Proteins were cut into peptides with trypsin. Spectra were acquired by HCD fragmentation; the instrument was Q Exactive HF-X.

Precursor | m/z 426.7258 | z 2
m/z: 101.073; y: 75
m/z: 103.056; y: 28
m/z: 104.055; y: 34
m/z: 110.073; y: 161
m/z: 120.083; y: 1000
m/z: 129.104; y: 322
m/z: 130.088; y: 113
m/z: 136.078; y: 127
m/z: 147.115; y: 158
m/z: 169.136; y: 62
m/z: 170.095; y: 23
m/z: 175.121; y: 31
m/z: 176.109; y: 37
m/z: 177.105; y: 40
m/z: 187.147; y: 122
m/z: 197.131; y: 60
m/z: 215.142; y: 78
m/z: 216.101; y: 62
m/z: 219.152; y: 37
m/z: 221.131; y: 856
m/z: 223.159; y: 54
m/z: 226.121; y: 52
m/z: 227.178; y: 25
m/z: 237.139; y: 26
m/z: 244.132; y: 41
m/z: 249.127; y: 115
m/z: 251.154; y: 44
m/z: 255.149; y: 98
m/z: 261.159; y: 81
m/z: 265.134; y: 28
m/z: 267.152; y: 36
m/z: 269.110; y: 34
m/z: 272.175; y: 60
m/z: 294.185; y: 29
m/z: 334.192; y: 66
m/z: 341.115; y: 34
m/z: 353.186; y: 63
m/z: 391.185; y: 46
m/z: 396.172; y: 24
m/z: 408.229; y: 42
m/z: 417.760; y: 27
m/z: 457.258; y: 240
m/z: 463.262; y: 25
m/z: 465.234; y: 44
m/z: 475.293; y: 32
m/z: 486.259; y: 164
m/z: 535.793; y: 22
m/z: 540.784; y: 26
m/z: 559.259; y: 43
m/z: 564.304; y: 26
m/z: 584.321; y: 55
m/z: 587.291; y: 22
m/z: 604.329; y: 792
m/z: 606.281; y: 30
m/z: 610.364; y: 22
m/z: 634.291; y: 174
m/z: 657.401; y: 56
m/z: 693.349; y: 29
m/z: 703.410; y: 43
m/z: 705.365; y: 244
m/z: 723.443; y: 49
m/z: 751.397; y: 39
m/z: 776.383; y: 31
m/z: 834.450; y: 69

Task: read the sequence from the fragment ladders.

The neutral mass is 851.437 Da for the 2+ precursor at m/z 426.7258.

y series from the C-terminal end, starting value H2O + H+ (19.018):
y1 175.121: +156.103 = R
y2 272.175: +97.054 = P
y4 457.258: +185.083 = tentatively A + N, or G + Q, order unknown
y5 604.329: +147.071 = F
y6 751.397: +147.068 = F
From the final y ion to the full peptide (MH+): 101.05 = T

Partial sequence: TFF[gap 185.083]PR.

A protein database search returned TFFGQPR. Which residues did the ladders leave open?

- GQ: calculated 185.080, observed 185.083
Total: 851.429 Da calculated, 851.437 Da from the precursor.

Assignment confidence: high
Fragment ions:
F immonium	120.083
a2	221.131
y5	604.329
y4	457.258
b2	249.127
y2-NH3	255.149
Q immonium	101.073
y2	272.175
internal-QP	226.121
y6	751.397
y1	175.121